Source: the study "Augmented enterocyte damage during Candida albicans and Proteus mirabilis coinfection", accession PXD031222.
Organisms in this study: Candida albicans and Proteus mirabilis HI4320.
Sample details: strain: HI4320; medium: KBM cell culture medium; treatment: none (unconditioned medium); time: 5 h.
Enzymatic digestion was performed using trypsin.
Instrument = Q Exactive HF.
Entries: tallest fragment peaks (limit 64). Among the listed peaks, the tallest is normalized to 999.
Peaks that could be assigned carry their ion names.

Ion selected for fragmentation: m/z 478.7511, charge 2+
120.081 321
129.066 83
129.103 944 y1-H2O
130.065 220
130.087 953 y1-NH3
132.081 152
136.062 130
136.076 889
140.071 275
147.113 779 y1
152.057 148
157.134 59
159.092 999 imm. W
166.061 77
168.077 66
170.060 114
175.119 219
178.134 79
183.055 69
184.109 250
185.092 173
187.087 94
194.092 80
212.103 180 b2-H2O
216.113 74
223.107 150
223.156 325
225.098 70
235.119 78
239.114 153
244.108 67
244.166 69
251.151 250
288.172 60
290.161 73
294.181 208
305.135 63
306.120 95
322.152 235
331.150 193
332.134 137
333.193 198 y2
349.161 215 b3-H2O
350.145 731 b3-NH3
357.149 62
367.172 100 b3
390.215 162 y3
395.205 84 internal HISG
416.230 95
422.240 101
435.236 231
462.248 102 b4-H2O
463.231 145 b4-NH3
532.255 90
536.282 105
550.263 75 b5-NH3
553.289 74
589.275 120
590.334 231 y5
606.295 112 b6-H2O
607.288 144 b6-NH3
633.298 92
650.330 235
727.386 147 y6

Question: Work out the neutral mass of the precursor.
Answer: Neutral mass = 2 × (m/z − 1.00728) = 955.488 Da.

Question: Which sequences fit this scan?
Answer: QTHISGWK
Match confidence: 0.99

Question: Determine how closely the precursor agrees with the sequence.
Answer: Error in ppm: +0.1 (calculated m/z 478.7511).

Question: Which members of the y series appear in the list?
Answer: y1, y2, y3, y5 and y6.

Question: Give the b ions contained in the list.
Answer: b3.

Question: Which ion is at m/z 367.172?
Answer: The peak at m/z 367.172 comes from b3, that is, the first 3 residues (QTH), charge 1+.